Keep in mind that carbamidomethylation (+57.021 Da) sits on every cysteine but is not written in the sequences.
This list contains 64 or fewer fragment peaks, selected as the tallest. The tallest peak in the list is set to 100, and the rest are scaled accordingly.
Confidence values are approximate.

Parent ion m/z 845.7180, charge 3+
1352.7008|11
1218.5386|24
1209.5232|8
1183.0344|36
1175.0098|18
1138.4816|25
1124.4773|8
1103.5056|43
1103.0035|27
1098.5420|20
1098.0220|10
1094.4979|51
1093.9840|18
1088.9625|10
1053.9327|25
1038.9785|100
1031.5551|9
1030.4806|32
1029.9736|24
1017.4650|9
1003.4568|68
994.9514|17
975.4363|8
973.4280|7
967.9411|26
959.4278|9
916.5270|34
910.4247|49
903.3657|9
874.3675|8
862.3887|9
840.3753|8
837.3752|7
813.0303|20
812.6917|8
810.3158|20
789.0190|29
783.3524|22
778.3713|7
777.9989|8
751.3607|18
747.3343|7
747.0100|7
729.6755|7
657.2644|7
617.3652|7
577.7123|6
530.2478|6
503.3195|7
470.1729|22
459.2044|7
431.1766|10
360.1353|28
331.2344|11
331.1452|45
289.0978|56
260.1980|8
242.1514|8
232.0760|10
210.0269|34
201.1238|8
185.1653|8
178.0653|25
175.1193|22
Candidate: VACQAADANMLSAYDWLNTAALK with a potassium ion in place of a proton (+37.956 Da); the site is not settled, 0.90
Precursor neutral mass: 2534.132 Da
Labelled peaks: 260.1980 y2, 331.2344 y3, 503.3195 y5, 617.3652 y6, 916.5270 y8, 1031.5551 y9, 1352.7008 y12, 967.9411 y17++, 1003.4568 y18++, 1038.9785 y19++, 1103.0035 y20++, 1183.0344 y21++, 789.0190 y21+++, 1218.5386 y22++, 331.1452 b3, 459.2044 b4, 530.2478 b5, 959.4278 y17-NH3++, 994.9514 y18-NH3++, 1029.9736 y19-H2O++, 1030.4806 y19-NH3++, 1093.9840 y20-H2O++, 1094.4979 y20-NH3++, 1209.5232 y22-H2O++, 201.1238 internal LS, 232.0760 internal AC, 289.0978 internal CQ, 360.1353 internal ACQ, 1103.5056 y20++ isotope

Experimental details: Digestion of the proteins employed trypsin. The instrument in this experiment was Q Exactive.